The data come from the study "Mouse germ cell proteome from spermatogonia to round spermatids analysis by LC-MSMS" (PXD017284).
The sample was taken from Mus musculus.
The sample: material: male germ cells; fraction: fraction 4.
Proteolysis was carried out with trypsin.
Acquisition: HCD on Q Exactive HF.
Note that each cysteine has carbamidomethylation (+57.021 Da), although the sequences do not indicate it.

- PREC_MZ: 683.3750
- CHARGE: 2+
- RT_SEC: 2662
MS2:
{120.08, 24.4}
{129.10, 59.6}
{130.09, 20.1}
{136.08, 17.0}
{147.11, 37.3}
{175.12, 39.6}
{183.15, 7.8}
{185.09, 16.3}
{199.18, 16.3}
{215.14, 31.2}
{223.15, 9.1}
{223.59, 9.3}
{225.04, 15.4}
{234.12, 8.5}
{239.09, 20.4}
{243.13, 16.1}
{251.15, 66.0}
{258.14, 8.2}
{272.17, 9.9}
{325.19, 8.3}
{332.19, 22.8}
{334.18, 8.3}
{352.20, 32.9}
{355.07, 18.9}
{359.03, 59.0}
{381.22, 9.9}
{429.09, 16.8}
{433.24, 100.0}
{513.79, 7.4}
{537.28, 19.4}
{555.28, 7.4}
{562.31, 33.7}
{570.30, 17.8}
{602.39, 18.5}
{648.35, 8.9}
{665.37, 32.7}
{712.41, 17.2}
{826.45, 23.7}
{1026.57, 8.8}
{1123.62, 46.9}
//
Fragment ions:
175.12 y1+
712.41 y6+
826.45 y7+
1026.57 y9+
513.79 y9++
1123.62 y10+
562.31 y10++
243.13 b2+
215.14 a2+
648.35 int PSINHV
First choice: IEPSINHVLSTR (highly likely, 90%)
Modifications: none; Elemental formula: C59H100N18O19; Calculated monoisotopic mass: 1364.7412 Da; Precursor error: -4.2 ppm; Intensity explained: 25%; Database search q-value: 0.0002; Organism: Mus musculus